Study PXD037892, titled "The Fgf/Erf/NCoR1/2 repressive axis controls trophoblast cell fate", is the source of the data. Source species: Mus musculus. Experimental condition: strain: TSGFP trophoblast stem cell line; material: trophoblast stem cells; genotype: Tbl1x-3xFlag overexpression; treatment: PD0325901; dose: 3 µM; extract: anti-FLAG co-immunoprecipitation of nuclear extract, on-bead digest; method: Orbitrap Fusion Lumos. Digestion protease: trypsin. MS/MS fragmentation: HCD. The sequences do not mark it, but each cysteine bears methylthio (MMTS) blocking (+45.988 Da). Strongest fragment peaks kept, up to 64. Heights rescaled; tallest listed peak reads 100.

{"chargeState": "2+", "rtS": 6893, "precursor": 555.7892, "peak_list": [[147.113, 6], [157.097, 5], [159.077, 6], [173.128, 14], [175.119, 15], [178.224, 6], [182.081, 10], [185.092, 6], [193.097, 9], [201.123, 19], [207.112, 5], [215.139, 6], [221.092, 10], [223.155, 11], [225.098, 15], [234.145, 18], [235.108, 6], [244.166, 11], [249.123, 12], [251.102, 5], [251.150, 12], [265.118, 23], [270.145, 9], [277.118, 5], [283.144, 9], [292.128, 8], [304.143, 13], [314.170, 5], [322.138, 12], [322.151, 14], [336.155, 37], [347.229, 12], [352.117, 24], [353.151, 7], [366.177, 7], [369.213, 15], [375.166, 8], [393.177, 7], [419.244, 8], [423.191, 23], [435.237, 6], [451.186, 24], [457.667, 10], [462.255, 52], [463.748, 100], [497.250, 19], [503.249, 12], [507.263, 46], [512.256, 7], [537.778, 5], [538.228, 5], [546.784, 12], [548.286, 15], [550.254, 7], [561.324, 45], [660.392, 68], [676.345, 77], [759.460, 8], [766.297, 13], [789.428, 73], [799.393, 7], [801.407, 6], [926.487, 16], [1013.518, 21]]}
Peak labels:
| m/z | ion |
|---|---|
| 175.12 | y1 +R |
| 419.24 | y3 +ML |
| 548.29 | y4 +E |
| 676.35 | y5 +Q |
| 789.43 | y6 +I |
| 926.49 | y7 +H |
| 463.75 | y7^2 |
| 1013.52 | y8 +S |
| 507.26 | y8^2 |
| 185.09 | b2 +PS |
| 322.15 | b3 +H |
| 435.24 | b4 +I |
| 304.14 | b3-H2O |
| 157.10 | a2 |
| 546.78 | precursor-H2O^2 |
Suggested sequence: PSHIQEMLR (99%)
Mass error: -1.2 ppm; Matched intensity: 39%; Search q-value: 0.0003; Precursor neutral mass: 1109.564 Da; Peptide ends: one end was not made by the enzyme; Order not fixed by the main ion series: M7-L8